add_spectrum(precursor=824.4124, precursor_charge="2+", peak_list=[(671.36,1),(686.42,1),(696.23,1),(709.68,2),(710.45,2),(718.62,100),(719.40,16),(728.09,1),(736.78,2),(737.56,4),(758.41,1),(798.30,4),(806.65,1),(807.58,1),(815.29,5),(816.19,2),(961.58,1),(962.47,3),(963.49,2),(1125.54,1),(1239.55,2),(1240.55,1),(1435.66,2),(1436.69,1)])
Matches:
- LVPVNYFGSGYFER (99%)
Modified residues: none; Elemental formula: C79H110N18O21; Cleavages seen: 5 of 13; Protein's organism: Magallana gigas; Neutral mass: 1646.810 Da; Order taken from the database: L1-V2, P3-V4, N5-Y6, F7-G8, G10-R14
Assigned peaks: 671.36 [y5] | 686.42 [b6] | 718.62 [y12²⁺] | 758.41 [y6] | 798.30 [y7-NH3] | 962.47 [y8] | 963.49 [y8 13C] | 1239.55 [y10] | 1240.55 [y10 13C] | 1435.66 [y12] | 1436.69 [y12 13C]

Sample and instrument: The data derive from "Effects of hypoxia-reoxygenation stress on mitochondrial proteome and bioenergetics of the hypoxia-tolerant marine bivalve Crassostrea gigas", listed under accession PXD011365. The biological material was derived from Magallana gigas. Sample details: material: gill mitochondria; extract: phosphoprotein-enriched mitochondrial proteins. Enzymatic digestion was performed using trypsin. The fragment scans are low resolution (about ±0.5 m/z).